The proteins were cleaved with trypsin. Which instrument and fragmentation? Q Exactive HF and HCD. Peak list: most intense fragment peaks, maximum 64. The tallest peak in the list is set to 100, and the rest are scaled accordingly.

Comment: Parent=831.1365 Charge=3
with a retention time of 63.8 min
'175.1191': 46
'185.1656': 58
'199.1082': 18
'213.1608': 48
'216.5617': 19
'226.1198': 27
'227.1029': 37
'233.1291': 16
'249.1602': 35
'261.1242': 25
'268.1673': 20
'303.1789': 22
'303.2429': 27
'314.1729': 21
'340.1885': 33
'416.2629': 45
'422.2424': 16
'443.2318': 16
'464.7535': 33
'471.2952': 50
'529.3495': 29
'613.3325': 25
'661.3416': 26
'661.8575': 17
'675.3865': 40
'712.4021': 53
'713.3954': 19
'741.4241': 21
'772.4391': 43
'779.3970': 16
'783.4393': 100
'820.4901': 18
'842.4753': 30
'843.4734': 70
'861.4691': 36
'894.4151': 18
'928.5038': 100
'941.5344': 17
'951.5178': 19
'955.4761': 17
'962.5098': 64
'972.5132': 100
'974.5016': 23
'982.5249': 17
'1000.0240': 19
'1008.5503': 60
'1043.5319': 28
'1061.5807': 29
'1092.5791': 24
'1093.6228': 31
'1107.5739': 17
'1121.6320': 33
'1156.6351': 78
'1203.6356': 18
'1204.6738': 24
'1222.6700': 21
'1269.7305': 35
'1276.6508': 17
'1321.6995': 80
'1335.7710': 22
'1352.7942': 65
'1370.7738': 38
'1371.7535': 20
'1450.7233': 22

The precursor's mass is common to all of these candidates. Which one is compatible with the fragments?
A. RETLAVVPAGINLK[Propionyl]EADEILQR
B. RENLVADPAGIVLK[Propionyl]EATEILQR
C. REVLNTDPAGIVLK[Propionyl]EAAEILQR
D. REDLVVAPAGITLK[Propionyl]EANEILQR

D, REDLVVAPAGITLK[Propionyl]EANEILQR. The b and y ion matches total 4 for A, 4 for B, 5 for C and 18 for D.

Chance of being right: 90%
Fragment annotation:
* 175.1191 = y1
* 185.1656 = internal LV-CO
* 213.1608 = internal LV
* 226.1198 = internal PAG
* 268.1673 = internal VAP
* 303.1789 = y2
* 314.1729 = internal K[Propionyl]E
* 416.2629 = y3
* 422.2424 = y7²⁺
* 529.3495 = y4
* 613.3325 = b5
* 712.4021 = b6
* 772.4391 = y6
* 783.4393 = b7
* 843.4734 = y7
* 972.5132 = y8
* 1008.5503 = b10
* 1121.6320 = b11
* 1156.6351 = y9
* 1204.6738 = b12-H2O
* 1222.6700 = b12
* 1269.7305 = y10
* 1335.7710 = b13
* 1370.7738 = y11